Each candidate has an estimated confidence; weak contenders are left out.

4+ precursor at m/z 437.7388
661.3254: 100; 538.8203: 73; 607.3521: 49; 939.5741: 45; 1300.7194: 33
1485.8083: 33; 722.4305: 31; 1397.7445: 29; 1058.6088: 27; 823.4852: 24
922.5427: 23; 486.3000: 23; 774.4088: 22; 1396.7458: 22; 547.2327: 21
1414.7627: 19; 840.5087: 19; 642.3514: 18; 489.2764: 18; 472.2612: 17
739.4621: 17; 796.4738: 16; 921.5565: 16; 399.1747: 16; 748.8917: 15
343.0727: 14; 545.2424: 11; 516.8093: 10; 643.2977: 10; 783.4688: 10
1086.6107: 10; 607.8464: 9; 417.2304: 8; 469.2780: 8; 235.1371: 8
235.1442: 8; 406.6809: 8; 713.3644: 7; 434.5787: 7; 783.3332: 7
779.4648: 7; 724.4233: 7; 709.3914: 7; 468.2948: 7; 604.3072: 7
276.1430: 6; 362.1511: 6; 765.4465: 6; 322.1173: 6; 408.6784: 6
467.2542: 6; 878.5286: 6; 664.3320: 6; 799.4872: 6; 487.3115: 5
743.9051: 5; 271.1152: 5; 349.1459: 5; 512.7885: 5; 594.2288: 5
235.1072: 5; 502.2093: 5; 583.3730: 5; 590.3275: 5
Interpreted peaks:
ion	m/z
y4	486.30
y6	739.46
y7	840.51
y8	939.57
y9++	538.82
y10++	607.35
y11	1300.72
y12	1414.76
y12+++	472.26
y13	1485.81
y4-H2O	468.29
y4-NH3	469.28
y6-NH3	722.43
y7-NH3	823.49
y8-H2O	921.56
y8-NH3	922.54
y9-H2O	1058.61
y11-NH3++	642.35
y12-H2O	1396.75
y12-NH3	1397.74
a2	235.14
internal YA	235.11
Proposed sequence: VYANSHHVTPRPTLR (confidence 0.99)
Chemical formula: C77H122N26O21
Theoretical neutral mass: 1746.9278 Da
Mass error: -1.0 ppm
Cleavages seen: 9 of 14
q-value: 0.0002
Source protein: UvrABC system protein B (uvrB, A0A0H3CCA9)
Residues: 285-299
Taxon: Caulobacter vibrioides
Stretches of unproven order: V1-Y2, P10-R11, P12-R15

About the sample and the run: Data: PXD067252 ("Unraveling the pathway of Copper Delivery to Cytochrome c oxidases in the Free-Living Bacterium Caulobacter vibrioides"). The material is from Caulobacter vibrioides NA1000. Sample conditions: strain: NA1000; material: whole cells. The protease here was trypsin. The instrument used was timsTOF Pro.